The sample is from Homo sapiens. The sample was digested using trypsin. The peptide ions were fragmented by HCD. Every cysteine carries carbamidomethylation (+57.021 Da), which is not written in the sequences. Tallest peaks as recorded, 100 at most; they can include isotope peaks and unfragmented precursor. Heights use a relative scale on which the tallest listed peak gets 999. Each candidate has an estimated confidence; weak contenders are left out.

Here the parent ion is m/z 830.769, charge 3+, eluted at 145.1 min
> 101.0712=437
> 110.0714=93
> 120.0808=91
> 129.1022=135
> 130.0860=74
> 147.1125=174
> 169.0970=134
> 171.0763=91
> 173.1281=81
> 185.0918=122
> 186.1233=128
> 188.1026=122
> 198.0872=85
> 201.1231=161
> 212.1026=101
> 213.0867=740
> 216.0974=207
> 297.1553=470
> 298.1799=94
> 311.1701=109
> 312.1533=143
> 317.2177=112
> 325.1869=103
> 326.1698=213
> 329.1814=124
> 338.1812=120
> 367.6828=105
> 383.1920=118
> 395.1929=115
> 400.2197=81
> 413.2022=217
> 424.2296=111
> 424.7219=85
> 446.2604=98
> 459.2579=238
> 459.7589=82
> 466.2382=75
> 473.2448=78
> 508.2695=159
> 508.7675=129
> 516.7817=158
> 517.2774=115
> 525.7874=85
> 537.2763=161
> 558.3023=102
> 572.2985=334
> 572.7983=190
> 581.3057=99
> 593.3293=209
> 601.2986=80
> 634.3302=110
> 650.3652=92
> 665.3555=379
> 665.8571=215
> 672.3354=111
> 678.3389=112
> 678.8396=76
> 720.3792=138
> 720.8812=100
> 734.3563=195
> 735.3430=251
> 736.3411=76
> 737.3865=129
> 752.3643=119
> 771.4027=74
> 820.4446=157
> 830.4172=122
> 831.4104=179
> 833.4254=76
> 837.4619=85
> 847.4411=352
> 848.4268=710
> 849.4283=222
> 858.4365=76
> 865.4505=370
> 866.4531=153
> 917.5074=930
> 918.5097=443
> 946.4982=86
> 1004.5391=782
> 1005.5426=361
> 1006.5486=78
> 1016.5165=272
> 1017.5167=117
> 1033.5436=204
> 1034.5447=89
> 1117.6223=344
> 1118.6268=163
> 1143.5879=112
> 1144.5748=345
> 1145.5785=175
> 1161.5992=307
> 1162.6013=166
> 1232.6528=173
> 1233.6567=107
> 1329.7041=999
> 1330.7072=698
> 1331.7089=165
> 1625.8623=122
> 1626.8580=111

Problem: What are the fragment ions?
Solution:
147.1125 → y1
317.2177 → y3
446.2604 → y4
593.3293 → y5
917.5074 → y8
459.2579 → y8 2+
1004.5391 → y9
1117.6223 → y10
1232.6528 → y11
1329.7041 → y12
665.3555 → y12 2+
1625.8623 → y15
216.0974 → b2
329.1814 → b3
400.2197 → b4
752.3643 → b7
865.4505 → b8
1033.5436 → b10
1161.5992 → b11
581.3057 → b11 2+
129.1022 → y1-H2O
130.0860 → y1-NH3
720.3792 → y13-H2O 2+
198.0872 → b2-H2O
311.1701 → b3-H2O
312.1533 → b3-NH3
383.1920 → b4-NH3
734.3563 → b7-H2O
735.3430 → b7-NH3
367.6828 → b7-H2O 2+
847.4411 → b8-H2O
848.4268 → b8-NH3
473.2448 → b9-NH3 2+
1016.5165 → b10-NH3
508.2695 → b10-H2O 2+
1143.5879 → b11-H2O
1144.5748 → b11-NH3
572.2985 → b11-H2O 2+
678.3389 → b13-H2O 2+
101.0712 → a1
188.1026 → a2
837.4619 → a8
1005.5426 → a10
169.0970 → int PA
173.1281 → int SL-CO
185.0918 → int SP
201.1231 → int SL
212.1026 → int PN
213.0867 → int PD
297.1553 → int PAQ
325.1869 → int PNI
326.1698 → int PDI
338.1812 → int SHL
413.2022 → int PDIS
466.2382 → int QSHL
601.2986 → int PNIFE
672.3354 → int PNIFEA
110.0714 → imm. H
120.0808 → imm. F
459.7589 → y8 2+ iso1
508.7675 → b10-H2O 2+ iso1
572.7983 → b11-H2O 2+ iso1
665.8571 → y12 2+ iso1
678.8396 → b13-H2O 2+ iso1
720.8812 → y13-H2O 2+ iso1
736.3411 → b7-NH3 iso1
849.4283 → b8-NH3 iso1
866.4531 → b8 iso1
918.5097 → y8 iso1
1006.5486 → a10 iso1
1017.5167 → b10-NH3 iso1
1034.5447 → b10 iso1
1118.6268 → y10 iso1
1145.5785 → b11-NH3 iso1
1162.6013 → b11 iso1
1233.6567 → y11 iso1
1330.7072 → y12 iso1
1331.7089 → y12 iso2
1626.8580 → y15 iso1

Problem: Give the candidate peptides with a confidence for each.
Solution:
- QSLAQSHLPAQPDISPNIFEAVK (0.99)